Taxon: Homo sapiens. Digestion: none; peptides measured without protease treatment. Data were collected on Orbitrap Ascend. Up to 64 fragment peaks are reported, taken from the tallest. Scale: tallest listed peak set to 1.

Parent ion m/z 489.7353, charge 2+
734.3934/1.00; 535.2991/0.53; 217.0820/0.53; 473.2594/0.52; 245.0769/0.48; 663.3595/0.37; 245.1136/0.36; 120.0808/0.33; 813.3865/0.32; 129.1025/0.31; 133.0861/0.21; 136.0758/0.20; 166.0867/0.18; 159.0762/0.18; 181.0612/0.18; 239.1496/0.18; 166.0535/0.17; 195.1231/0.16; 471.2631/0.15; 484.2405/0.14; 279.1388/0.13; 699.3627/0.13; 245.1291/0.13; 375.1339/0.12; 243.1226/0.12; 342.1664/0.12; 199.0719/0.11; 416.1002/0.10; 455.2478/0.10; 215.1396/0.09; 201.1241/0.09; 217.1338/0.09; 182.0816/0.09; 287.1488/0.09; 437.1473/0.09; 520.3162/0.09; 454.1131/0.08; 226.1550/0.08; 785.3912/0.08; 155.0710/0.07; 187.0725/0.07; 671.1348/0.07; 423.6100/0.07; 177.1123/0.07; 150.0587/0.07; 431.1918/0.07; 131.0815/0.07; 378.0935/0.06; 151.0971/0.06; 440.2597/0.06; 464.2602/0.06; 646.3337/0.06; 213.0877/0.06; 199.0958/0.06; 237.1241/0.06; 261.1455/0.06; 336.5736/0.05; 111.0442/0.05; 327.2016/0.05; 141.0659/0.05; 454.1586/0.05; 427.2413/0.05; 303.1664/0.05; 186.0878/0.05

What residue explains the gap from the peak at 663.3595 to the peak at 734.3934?
Between the peaks lies a gap of 71.0339, matching alanine (A), for which the residue mass is 71.0371.

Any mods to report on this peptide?
No, there is none to report.

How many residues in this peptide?
Number of residues: 9.

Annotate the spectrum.
m/z 166.0867: y1 +F
m/z 237.1241: y2 +A
m/z 464.2602: y4 +RA
m/z 535.2991: y5 +A
m/z 663.3595: y6 +Q
m/z 734.3934: y7 +A
m/z 245.0769: b2 +DE
m/z 813.3865: b8
m/z 646.3337: y6-NH3
m/z 217.0820: a2
m/z 785.3912: a8
m/z 427.2413: int AQAR
m/z 120.0808: Imm-F

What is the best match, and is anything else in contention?
DEAQARAAF
Probability correct: 99%

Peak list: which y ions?
y1, y2, y4, y5, y6 and y7.

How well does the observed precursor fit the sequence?
Against the calculated m/z of 489.7356, the error is -0.6 ppm.

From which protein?
NACHT, LRR and PYD domains-containing protein 3 (NLRP3, Q96P20), residues 388 to 396.

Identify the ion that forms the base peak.
Peak at m/z 734.3934, assigned y7: the last 7 residues (AQARAAF), charge 1+.